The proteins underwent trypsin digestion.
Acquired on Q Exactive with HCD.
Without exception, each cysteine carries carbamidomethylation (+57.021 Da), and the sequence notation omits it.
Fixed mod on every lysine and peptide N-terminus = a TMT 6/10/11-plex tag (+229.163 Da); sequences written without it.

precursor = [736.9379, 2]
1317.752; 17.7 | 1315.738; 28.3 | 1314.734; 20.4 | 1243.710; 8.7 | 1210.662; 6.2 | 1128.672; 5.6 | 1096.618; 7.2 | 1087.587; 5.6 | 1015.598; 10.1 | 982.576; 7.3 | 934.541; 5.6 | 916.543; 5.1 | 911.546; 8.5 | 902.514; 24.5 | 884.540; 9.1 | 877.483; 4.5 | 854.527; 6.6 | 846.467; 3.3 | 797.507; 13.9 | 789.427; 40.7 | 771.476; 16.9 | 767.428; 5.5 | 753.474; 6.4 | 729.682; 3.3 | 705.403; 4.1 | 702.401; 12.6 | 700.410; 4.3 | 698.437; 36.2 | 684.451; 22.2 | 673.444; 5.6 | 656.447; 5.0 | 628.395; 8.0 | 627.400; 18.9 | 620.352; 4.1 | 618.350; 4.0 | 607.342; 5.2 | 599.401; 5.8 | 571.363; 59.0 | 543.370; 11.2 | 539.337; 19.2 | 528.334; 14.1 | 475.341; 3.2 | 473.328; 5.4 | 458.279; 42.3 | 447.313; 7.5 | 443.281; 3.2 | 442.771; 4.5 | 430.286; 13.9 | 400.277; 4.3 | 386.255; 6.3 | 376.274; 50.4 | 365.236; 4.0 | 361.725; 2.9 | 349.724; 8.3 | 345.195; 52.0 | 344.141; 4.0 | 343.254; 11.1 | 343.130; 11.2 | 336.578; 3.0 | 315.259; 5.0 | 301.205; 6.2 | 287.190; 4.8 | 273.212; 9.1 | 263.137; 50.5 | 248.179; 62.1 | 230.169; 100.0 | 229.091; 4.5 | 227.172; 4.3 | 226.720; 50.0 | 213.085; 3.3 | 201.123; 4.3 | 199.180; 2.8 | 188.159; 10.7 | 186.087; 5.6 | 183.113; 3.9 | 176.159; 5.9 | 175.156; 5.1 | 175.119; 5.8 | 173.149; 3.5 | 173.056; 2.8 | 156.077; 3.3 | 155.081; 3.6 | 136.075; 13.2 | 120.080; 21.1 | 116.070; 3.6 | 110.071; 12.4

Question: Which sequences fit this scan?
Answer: DLLISYYK - very strong, 99%

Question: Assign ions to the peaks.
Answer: 136.075 [immonium Y], 230.169 [whole tag], 345.195 [b1], 376.274 [y1], 430.286 [a2], 458.279 [b2], 539.337 [y2], 543.370 [a3], 571.363 [b3], 656.447 [a4], 684.451 [b4], 702.401 [y3], 753.474 [b5-H2O], 771.476 [b5], 789.427 [y4], 902.514 [y5], 934.541 [b6], 1015.598 [y6], 1128.672 [y7]

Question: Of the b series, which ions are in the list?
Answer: b1, b2, b3, b4, b5 and b6.

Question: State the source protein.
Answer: Vacuolar-sorting protein BRO1 (BRO1, F4HXZ1), residues 70 to 77.